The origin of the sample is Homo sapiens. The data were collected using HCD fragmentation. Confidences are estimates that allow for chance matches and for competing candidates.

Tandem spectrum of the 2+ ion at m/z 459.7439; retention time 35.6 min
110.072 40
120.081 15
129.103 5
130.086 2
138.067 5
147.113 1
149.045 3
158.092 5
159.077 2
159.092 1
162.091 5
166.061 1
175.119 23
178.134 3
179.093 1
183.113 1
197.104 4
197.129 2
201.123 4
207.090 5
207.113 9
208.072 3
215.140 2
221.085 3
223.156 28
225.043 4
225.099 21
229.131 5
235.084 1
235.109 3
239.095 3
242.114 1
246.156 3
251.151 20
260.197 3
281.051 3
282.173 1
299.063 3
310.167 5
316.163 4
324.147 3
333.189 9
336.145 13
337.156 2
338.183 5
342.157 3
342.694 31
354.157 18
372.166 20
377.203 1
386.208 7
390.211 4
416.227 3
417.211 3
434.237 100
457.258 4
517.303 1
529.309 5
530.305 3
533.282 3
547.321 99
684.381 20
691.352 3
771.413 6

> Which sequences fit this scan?
  FSHITSAR - 99%

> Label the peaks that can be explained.
imm. H 110.072, imm. F 120.081, y1-17 158.092, int. SA 159.077, y1 175.119, int. SH-28 197.104, int. IT-18 197.129, int. SH-18 207.090, a2 207.113, int. IT 215.140, int. HI-28 223.156, int. SH 225.099, y2-17 229.131, b2 235.109, y2 246.156, int. HI 251.151, y3-17 316.163, y3 333.189, int. SHI 338.183, y6^2+ 342.694, b3-18 354.157, b3 372.166, y7-18^2+ 377.203, y7^2+ 386.208, y4-18 416.227, y4-17 417.211, y4 434.237, y5-18 529.309, y5 547.321, y6 684.381, y7 771.413

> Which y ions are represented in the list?
y1, y2, y3, y4, y5, y6 and y7.

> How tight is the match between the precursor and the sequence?
A theoretical m/z of 459.7432 puts the error at +1.4 ppm.

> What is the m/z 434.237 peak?
The peak at m/z 434.237 is y4: the last 4 residues (TSAR), charge 1+.

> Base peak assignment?
What appears at m/z 434.237 is y4, namely the last 4 residues (TSAR), charge 1+.